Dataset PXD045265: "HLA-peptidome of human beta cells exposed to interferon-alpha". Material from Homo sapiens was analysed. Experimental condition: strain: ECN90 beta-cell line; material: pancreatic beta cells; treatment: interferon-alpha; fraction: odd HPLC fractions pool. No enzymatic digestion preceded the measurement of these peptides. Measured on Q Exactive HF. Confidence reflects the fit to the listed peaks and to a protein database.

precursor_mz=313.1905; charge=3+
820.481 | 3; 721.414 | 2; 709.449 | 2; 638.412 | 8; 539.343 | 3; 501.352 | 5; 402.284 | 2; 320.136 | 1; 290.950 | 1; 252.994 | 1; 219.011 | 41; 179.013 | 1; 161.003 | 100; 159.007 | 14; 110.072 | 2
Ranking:
* VEAHVRKV (confidence 0.90)
PTMs: none
Chemical formula: C41H72N14O11
Error: -0.9 ppm
Matched intensity: 12%
Bonds covered: 5 of 7
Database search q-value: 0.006
Precursor neutral mass: 936.550 Da
Stretches of unproven order: V1-E2, R6-K7
Ions assigned: 638.412 is y5 | 501.352 is y4 | 820.481 is b7 | 402.284 is y3 | 709.449 is y6 | 110.072 is imm H